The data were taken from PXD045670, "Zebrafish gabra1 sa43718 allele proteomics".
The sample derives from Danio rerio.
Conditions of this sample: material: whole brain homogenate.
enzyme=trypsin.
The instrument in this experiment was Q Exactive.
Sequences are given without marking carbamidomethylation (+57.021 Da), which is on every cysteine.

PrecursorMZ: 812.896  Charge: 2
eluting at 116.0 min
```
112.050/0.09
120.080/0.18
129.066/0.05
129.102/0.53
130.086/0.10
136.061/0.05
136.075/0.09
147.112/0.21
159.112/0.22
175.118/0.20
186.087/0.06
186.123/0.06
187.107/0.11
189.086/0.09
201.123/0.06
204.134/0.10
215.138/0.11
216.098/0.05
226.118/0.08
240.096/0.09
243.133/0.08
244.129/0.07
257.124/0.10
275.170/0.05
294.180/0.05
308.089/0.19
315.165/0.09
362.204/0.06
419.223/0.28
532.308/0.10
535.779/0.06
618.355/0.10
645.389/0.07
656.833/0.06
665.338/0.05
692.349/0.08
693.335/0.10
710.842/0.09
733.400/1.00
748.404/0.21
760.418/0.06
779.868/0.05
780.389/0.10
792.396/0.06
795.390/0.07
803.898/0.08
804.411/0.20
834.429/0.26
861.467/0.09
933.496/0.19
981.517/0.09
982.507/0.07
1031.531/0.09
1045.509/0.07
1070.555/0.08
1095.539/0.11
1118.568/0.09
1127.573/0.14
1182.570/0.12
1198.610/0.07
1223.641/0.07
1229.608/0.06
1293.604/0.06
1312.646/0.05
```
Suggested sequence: SVQQSSM[+15.9949]TDLIGSAGK (prob. 99%)
Chemical formula: C65H113N19O27S; Theoretical neutral mass: 1623.7774 Da; Intensity explained: 35%; Cleavages seen: 13 of 15; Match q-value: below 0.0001; Organism: Danio rerio; Observed mass: 1623.777 Da; Order taken from the database: S1-V2, S6-M7
Peak identities: [(147.11, "y1"), (204.13, "y2"), (275.17, "y3"), (362.20, "y4"), (419.22, "y5"), (532.31, "y6"), (645.39, "y7"), (760.42, "y8"), (861.47, "y9"), (1095.54, "y11"), (1182.57, "y12"), (187.11, "b2"), (315.17, "b3"), (129.10, "y1-H2O"), (130.09, "y1-NH3"), (186.12, "y2-H2O"), (1031.53, "y11-CH4SO"), (1118.57, "y12-CH4SO"), (1293.60, "y13-NH3"), (710.84, "y14-H2O++"), (159.11, "a2"), (216.10, "GSA internal")]
Probably co-isolated: ELANAGHVTDATLSAR, charge 2, m/z 813.42; its peaks: y1 175.12, b2 243.13, y6 618.36, b8 792.40, y8 834.43, y9 933.50, y10 1070.56, y11 1127.57, y12 1198.61